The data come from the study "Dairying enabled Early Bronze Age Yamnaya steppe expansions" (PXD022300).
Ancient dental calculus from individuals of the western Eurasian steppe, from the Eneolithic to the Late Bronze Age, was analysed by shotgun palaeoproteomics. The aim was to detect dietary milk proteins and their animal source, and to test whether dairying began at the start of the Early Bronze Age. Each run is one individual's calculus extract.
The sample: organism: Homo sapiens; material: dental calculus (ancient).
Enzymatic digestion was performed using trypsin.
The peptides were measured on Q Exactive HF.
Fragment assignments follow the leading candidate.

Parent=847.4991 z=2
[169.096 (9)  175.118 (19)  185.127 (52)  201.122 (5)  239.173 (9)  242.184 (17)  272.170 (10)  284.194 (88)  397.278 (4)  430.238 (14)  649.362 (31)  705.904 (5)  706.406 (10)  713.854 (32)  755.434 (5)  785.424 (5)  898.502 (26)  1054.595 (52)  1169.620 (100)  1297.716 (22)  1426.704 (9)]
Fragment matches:
175.118: y1 +R
272.170: y2 +P
430.238: y4 +GT
785.424: y7 +QQV
898.502: y8 +L
1054.595: y10 +GV
1169.620: y11 +D
1297.716: y12 +K
649.362: y12++
705.904: y13++ +L
755.434: y14++ +V
185.127: b2 +IA
284.194: b3 +V
397.278: b4 +L
242.184: int. LK
What it could be:
* IAVLKDGVLQQVGTPR: firm
Modifications: none
Formula: C75H132N22O22
Mass error: -3.0 ppm
Share of listed intensity explained: 86%
Residues the ladder does not order: I1-A2, G7-V8, Q10-V12, G13-T14